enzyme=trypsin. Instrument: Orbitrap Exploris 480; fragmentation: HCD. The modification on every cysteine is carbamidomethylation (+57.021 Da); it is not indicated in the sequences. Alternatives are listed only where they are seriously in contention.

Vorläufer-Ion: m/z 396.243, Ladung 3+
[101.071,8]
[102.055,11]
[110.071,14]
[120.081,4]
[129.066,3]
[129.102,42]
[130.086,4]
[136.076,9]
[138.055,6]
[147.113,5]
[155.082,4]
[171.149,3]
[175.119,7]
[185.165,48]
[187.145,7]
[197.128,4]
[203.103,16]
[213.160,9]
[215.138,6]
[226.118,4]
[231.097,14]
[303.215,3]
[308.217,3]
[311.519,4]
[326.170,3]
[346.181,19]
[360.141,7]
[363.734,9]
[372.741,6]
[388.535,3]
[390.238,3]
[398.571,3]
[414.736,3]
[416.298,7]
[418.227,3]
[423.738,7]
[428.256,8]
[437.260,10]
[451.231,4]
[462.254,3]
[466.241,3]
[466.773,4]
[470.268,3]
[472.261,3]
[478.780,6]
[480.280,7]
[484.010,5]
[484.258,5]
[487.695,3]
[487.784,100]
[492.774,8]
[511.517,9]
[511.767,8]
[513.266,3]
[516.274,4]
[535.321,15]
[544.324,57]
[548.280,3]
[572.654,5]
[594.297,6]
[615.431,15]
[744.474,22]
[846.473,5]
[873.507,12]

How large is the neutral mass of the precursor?
M = (m/z − 1.00728) × 3 = 1185.707 Da.

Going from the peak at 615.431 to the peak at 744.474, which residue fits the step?
With a residue mass of 129.043, glutamate (E) matches the gap of 129.043.

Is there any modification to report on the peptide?
No, there is none to report.

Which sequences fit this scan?
VLTEEAKIRK [high, 99%]

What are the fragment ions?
{"y1": 147.113, "y2": 303.215, "y3": 416.298, "y5": 615.431, "y5^2+": 308.217, "y6": 744.474, "y6^2+": 372.741, "y7": 873.507, "y7^2+": 437.260, "y8^2+": 487.784, "y9^2+": 544.324, "b2": 213.160, "y1-H2O": 129.102, "y1-NH3": 130.086, "y6-H2O^2+": 363.734, "y7-H2O^2+": 428.256, "y8-H2O^2+": 478.780, "y9-H2O^2+": 535.321, "a2": 185.165, "precursor-H2O^3+": 390.238, "int. LT-CO": 187.145, "int. LT-H2O": 197.128, "int. TE-CO": 203.103, "int. LT": 215.138, "int. TE": 231.097, "int. TEE": 360.141, "imm(E)": 102.055}